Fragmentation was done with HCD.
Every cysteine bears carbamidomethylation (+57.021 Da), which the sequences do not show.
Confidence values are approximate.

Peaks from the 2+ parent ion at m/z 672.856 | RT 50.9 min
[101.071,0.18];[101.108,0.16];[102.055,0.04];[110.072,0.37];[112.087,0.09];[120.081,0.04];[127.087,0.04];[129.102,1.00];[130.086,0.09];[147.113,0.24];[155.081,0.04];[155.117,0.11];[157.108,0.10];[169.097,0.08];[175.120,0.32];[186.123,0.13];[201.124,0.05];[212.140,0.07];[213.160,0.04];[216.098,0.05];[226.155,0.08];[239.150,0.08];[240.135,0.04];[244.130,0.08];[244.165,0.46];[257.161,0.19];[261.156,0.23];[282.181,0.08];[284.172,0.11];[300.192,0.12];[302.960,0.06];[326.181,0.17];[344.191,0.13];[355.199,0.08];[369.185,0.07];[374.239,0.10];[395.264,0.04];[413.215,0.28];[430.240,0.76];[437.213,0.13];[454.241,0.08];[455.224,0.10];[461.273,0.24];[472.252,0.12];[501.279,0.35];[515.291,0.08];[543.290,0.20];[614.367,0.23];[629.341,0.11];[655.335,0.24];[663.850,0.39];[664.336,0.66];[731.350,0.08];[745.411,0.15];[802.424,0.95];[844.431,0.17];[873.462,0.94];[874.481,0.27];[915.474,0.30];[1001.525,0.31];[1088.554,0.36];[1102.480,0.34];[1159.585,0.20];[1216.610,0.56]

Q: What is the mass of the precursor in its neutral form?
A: 1343.697 Da, found by subtracting 1.00728 from the m/z and multiplying the difference by 2.

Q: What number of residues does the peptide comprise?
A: The peptide has 14 residues.

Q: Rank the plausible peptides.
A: {"KGASQAGMLAPGTR": "almost certain"}

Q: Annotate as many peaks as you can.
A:
mz,ion
101.071,Q immonium
101.108,a1
112.087,R-NH3 immonium
127.087,internal-PG-CO
155.081,internal-PG
157.108,y1-H2O
169.097,b2-NH3
175.120,y1
186.123,b2
216.098,internal-SQ
239.150,b3-H2O
240.135,b3-NH3
257.161,b3
282.181,internal-LAP
326.181,b4-H2O
344.191,b4
413.215,y4-NH3
430.240,y4
454.241,b5-H2O
455.224,b5-NH3
472.252,b5
501.279,y5
515.291,a6
543.290,b6
614.367,y6
663.850,p-H2O++
664.336,p-NH3++
731.350,b8
745.411,y7
802.424,y8
844.431,b9
873.462,y9
915.474,b10
1001.525,y10
1088.554,y11
1159.585,y12
1216.610,y13

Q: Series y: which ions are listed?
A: y1, y4, y5, y6, y7, y8, y9, y10, y11, y12 and y13.